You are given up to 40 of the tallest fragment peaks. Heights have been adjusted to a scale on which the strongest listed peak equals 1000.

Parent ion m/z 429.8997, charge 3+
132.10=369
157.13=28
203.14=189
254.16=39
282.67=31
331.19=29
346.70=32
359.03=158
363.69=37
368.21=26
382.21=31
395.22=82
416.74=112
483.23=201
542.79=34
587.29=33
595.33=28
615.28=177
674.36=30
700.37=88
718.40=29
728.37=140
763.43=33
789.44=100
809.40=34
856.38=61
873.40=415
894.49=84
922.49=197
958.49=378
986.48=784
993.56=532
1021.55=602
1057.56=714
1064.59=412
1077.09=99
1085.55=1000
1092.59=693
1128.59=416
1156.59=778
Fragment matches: [(132.10, "y1 +L"), (203.14, "y2 +A"), (254.16, "b2 +RP"), (483.23, "b4 +ND"), (363.69, "b6²⁺ +SR"), (873.40, "b7 +M(+15.99)"), (986.48, "b8 +L"), (1085.55, "b9 +V"), (1156.59, "b10 +A"), (809.40, "b7-CH4SO"), (856.38, "b7-NH3"), (922.49, "b8-CH4SO"), (1021.55, "b9-CH4SO"), (1092.59, "b10-CH4SO"), (958.49, "a8"), (1057.56, "a9"), (1128.59, "a10")]
Best match: RPNDSRM(+15.99)LVAL
Confidence in the match: near certain
Modified residues: oxidation on M7; Precursor mass error: +0.6 ppm; Explained intensity: 75%; Backbone bonds with an ion: 7 of 10; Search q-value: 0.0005; Protein: Cell division cycle protein 23 homolog (CDC23, Q9UJX2); Location: 429-439; Protein's organism: Homo sapiens

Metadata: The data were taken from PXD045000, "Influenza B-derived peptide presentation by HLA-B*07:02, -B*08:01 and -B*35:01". The sample under study is from Homo sapiens. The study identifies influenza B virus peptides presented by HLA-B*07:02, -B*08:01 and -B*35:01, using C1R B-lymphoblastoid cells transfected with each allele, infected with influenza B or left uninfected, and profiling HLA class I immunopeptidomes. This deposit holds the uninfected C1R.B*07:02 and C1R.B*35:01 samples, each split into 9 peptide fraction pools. Conditions of this sample: strain: C1R.B*07:02; material: B-lymphoblastoid cells; genotype: transfected with HLA-B*07:02; treatment: uninfected; extract: HLA class I peptides immunopurified with W6/32 antibody; fraction: pool 2. The peptides were measured without protease digestion. Data acquired on Q Exactive.